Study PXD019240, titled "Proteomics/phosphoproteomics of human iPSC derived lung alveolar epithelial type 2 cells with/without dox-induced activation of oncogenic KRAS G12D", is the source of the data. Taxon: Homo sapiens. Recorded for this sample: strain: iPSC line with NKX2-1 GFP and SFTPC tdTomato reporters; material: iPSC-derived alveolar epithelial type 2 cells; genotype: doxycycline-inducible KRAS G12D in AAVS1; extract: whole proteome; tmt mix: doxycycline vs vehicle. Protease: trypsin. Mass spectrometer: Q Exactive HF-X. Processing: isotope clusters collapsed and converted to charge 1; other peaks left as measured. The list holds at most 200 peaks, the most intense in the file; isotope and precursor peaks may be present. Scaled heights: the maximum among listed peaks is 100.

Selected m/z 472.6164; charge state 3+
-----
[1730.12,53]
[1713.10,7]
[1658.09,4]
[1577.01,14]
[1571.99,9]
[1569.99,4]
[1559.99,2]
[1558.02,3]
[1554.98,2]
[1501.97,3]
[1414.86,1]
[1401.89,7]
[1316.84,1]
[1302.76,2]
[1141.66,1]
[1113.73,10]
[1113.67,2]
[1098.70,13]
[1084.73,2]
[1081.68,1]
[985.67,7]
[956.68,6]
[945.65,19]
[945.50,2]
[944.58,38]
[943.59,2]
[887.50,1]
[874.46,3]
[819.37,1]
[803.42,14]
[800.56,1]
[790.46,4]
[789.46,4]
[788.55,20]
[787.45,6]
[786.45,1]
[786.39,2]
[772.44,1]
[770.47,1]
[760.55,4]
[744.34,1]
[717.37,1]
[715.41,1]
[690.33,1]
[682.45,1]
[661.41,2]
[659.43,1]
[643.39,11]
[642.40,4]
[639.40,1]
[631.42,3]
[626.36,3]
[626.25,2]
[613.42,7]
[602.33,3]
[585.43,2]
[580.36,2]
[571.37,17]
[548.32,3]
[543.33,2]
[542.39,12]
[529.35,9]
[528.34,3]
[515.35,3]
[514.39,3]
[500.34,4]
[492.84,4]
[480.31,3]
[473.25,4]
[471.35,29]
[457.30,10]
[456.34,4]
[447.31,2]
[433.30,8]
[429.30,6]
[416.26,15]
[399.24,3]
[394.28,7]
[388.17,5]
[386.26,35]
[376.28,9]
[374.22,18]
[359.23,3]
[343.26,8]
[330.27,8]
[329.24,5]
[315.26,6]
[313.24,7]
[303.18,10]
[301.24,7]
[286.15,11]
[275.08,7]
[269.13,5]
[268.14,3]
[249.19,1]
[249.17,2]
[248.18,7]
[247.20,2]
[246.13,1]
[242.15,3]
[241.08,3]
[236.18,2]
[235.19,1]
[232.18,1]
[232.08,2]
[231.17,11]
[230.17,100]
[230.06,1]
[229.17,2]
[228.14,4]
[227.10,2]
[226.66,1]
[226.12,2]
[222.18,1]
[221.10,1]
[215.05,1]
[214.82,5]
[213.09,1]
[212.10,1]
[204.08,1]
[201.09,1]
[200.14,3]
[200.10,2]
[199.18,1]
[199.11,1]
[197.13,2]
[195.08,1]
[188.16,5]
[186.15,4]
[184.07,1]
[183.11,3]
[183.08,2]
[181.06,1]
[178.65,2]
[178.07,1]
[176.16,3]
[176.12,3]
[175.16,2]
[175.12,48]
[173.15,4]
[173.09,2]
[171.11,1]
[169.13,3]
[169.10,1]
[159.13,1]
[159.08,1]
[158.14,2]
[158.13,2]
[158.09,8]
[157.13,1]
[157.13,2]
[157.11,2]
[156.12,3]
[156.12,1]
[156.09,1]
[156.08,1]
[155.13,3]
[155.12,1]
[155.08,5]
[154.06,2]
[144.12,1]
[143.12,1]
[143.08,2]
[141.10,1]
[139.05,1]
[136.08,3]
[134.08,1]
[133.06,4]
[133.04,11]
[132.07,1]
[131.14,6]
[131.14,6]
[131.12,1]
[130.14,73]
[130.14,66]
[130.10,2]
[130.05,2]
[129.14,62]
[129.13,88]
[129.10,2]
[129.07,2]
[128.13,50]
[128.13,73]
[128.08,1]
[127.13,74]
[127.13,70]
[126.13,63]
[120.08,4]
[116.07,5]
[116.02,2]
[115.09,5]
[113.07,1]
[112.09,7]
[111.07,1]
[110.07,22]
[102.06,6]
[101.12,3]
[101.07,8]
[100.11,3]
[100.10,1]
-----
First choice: LK[TMT6plex]AAC[Carbamidomethyl]NLLQR
Estimated confidence: secure, 99%
Modifications: a TMT 6/10/11-plex tag on K2 and carbamidomethylation on C5
Calculated monoisotopic mass: 1414.8281 Da
Mass error: -0.5 ppm
Matched intensity: 57%
Bonds covered: 9 of 9
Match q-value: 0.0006
Taxon: Homo sapiens
Annotated peaks: immonium Q = 101.07, immonium R-NH3 = 112.09, reporter ion = 126.13, reporter ion = 127.13, reporter ion = 127.13, reporter ion = 128.13, reporter ion = 128.13, reporter ion = 129.13, reporter ion = 129.14, reporter ion = 130.14, reporter ion = 130.14, reporter ion = 131.14, reporter ion = 131.14, immonium C(cam) = 133.04, y1-H2O = 157.11, y1-NH3 = 158.09, y1 = 175.12, y1 M+1 = 176.12, intact tag = 230.17, intact tag M+1 = 231.17, intact tag M+2 = 232.18, b2++ = 236.18, y2-NH3 = 286.15, y2 = 303.18, y3-NH3 = 399.24, y3 = 416.26, a3 = 514.39, y4 = 529.35, b3 = 542.39, a4 = 585.43, b4 = 613.42, y5-NH3 = 626.36, y5 = 643.39, y6-NH3 = 786.39, y6 = 803.42, y7 = 874.46, b6 = 887.50, y8 = 945.50, b8 = 1113.67, y9 = 1302.76